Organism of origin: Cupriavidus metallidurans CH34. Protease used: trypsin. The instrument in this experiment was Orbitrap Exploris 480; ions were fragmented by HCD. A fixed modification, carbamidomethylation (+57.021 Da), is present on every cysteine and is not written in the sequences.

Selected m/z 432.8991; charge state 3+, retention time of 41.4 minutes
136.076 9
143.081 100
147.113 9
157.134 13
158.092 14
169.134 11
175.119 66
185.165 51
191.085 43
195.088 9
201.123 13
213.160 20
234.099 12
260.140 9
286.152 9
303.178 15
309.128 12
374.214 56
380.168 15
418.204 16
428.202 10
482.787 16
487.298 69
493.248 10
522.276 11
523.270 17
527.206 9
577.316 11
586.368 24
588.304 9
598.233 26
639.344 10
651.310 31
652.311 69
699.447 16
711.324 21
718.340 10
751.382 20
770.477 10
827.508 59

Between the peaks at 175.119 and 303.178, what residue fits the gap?
The interval measures 128.059 and matches glutamine (Q), residue mass 128.059.

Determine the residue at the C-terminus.
Arginine, written R.

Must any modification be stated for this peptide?
No modifications to list.

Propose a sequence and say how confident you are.
SMGGHGALVLAQR
Conf.: 0.99

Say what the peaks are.
* 158.092 = y1-NH3
* 175.119 = y1
* 185.165 = internal LV-CO
* 191.085 = a2
* 195.088 = internal GH
* 213.160 = internal LV
* 286.152 = y2-NH3
* 303.178 = y2
* 309.128 = internal GGHG
* 374.214 = y3
* 482.787 = y9(2+)
* 487.298 = y4
* 527.206 = b6
* 586.368 = y5
* 598.233 = b7
* 699.447 = y6
* 711.324 = b8
* 827.508 = y8

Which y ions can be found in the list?
y1, y2, y3, y4, y5, y6, y8 and y9.

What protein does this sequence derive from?
S-formylglutathione hydrolase (frmC, Q1LDX9), residues 150 to 162.